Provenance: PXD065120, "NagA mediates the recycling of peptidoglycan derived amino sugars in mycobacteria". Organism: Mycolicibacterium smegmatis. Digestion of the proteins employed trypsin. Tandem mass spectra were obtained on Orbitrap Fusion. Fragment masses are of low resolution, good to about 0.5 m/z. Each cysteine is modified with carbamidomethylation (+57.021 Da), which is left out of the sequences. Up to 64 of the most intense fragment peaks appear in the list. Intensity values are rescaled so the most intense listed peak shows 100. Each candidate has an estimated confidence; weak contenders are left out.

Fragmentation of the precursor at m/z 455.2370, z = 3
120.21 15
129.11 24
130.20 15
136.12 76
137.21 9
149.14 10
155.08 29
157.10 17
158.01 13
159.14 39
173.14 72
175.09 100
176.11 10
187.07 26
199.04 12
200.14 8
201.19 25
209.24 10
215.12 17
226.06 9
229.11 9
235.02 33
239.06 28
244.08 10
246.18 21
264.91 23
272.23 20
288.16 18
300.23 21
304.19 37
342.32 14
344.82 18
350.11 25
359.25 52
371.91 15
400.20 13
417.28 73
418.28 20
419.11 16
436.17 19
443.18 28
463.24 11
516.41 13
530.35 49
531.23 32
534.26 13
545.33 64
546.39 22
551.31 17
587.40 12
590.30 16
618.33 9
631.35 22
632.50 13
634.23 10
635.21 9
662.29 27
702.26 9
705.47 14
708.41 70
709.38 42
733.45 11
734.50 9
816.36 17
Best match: DFRDQATLIER (prob. 0.99)
Share of listed intensity explained: 30% | Cleavages seen: 8 of 10 | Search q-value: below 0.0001 | Species: Mycolicibacterium smegmatis | Measured neutral mass: 1362.689 Da | Residues the ladder does not order: D1-F2, R3-D4
Peak annotations: 175.09 y1; 417.28 y3; 530.35 y4; 304.19 y2; 235.02 a2; 662.29 b5; 631.35 y5; 418.28 y3 13C; 157.10 y1-H2O; 551.31 y9++; 816.36 b7-H2O; 120.21 Imm-F; 400.20 y3-NH3; 534.26 b4; 209.24 y3++